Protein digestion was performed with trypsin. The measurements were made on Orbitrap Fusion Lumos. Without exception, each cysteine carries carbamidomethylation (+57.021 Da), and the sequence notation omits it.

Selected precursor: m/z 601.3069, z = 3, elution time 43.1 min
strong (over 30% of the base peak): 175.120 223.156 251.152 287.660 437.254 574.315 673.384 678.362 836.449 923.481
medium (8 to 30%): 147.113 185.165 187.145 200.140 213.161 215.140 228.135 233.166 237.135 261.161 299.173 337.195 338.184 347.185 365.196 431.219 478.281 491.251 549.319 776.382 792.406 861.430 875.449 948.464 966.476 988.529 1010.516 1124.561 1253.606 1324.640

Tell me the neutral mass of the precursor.
1800.899 Da, from (m/z − 1.00728) × 3.

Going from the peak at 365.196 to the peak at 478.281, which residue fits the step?
They sit 113.085 apart, and that matches leucine or isoleucine (L/I) (residue mass 113.084).

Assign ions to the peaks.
{"y1": 175.120, "LN-CO internal": 200.140, "a2": 223.156, "LN internal": 228.135, "VH internal": 237.135, "b2": 251.152, "y4++": 287.660, "NLA internal": 299.173, "y5++": 337.195, "y2": 338.184, "b3-H2O": 347.185, "b3": 365.196, "b8-H2O++": 431.219, "y3": 437.254, "b4": 478.281, "b5": 549.319, "y4": 574.315, "y5": 673.384, "b6": 678.362, "y13++": 776.382, "b7": 792.406, "y6": 836.449, "b8-H2O": 861.430, "y7": 923.481, "b9-H2O": 948.464, "b9": 966.476, "y8": 1010.516, "y9": 1124.561, "y10": 1253.606, "y11": 1324.640}

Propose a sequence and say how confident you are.
HLNLAENSSYVHVYR
Conf.: 99%

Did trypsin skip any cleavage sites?
There are none.